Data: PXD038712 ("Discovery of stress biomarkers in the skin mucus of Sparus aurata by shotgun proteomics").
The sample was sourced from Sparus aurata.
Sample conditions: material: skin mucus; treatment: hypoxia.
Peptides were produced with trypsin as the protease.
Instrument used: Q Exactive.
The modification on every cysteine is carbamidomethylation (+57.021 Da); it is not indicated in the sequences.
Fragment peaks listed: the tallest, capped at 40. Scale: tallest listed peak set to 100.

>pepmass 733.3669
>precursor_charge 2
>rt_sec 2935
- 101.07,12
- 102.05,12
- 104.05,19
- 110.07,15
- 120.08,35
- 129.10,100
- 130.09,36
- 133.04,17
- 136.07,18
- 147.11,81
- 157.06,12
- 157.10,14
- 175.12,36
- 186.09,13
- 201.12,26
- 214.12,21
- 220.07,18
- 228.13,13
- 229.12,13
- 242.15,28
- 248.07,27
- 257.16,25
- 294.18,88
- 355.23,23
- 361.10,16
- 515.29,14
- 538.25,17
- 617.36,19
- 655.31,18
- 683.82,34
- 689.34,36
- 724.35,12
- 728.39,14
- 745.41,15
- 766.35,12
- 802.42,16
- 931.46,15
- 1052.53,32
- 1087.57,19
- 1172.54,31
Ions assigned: y1+ at 147.11, y2+ at 294.18, y4+ at 538.25, y6+ at 766.35, y9+ at 1052.53, y12++ at 655.31, y13++ at 683.82, b2+ at 157.10, b3+ at 214.12, b12+ at 1172.54, y1-NH3+ at 130.09, a2+ at 129.10, precursor-H2O++ at 724.35, internal-GGA at 186.09, internal-LD-CO at 201.12, internal-LD at 229.12, immonium E at 102.05, immonium F at 120.08
Possible identities:
#1 VGGAEGTKLDEDFK - 90%
Error: +6.6 ppm
Matched intensity: 58%
Protein: Endophilin-A2 (SH3GL1, A0A671USM1)
Species: Sparus aurata
Residues whose order the peaks leave open: A4-E5, G6-K8, L9-D10, E11-D12